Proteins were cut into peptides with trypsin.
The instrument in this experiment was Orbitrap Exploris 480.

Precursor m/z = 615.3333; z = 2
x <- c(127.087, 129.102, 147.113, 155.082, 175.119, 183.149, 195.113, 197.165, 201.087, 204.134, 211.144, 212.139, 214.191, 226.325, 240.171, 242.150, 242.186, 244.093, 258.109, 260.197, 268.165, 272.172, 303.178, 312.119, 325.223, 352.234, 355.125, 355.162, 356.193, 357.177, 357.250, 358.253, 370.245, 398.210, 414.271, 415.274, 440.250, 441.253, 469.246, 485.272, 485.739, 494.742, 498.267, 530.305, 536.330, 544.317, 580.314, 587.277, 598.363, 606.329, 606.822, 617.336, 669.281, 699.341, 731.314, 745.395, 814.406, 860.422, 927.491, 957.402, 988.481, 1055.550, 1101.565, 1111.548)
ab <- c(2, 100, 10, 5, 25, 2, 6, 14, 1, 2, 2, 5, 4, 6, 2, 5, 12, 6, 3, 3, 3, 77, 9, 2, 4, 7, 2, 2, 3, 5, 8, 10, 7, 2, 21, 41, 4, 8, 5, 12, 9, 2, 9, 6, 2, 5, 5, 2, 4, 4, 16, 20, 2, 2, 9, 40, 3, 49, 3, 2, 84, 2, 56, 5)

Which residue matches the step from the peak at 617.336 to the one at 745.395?
Spacing 128.059 -> glutamine (Q), residue mass 128.059.

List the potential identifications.
KLQDQSNIQR, 0.99

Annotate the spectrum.
175.119 y1+, 303.178 y2+, 530.305 y4+, 617.336 y5+, 745.395 y6+, 860.422 y7+, 988.481 y8+, 494.742 y8++, 1101.565 y9+, 242.186 b2+, 370.245 b3+, 485.272 b4+, 814.406 b7+, 927.491 b8+, 1055.550 b9+, 485.739 y8-H2O++, 352.234 b3-H2O+, 214.191 a2+, 606.329 prec-H2O++, 606.822 prec-NH3++, 242.150 internal-LQ, 244.093 internal-QD, 356.193 internal-NIQ, 357.177 internal-LQD

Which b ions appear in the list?
b2, b3, b4, b7, b8 and b9.

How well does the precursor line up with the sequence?
From the calculated m/z, 615.3335, an error of -0.3 ppm follows.

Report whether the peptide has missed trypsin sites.
Missed cleavages: 1; C-terminal to K1.

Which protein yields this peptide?
Alpha-1-macroglobulin (A1m, Q63041), residues 1422 to 1431 (shared; other genes: 1).